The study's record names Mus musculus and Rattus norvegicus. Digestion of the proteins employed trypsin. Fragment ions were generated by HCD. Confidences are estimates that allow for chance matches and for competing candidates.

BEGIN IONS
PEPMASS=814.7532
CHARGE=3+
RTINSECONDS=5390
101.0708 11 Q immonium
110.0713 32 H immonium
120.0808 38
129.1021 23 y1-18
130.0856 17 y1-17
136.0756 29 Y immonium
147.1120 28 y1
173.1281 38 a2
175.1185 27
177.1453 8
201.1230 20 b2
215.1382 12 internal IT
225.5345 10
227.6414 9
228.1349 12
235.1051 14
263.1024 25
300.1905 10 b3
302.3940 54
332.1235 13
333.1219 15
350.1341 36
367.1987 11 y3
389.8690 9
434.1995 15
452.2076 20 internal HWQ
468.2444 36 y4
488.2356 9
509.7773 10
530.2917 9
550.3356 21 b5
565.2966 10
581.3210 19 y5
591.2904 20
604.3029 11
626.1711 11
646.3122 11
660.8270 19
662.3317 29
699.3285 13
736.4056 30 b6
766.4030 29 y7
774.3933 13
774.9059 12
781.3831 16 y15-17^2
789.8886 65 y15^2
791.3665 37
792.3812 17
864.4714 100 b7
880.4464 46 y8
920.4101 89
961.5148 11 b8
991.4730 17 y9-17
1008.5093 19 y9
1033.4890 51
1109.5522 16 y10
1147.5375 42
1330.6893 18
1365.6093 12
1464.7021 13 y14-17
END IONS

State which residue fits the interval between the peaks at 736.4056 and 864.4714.
The match is glutamine (Q): gap 128.0658, residue mass 128.0586.

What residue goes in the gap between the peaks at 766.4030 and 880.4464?
Subtraction gives 114.0434, which matches the residue mass of asparagine (N) (114.0429).

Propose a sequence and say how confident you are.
{"SIVIHWQPPSSTTQNGQITGYK": "99%"}

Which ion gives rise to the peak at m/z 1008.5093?
m/z 1008.5093: y9, the last 9 residues (QNGQITGYK), charge 1+.

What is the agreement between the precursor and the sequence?
Error in ppm: +1.6 (calculated m/z 814.7519).

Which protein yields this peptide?
Neogenin (Neo1, P97798, Mus musculus), residues 680 to 701.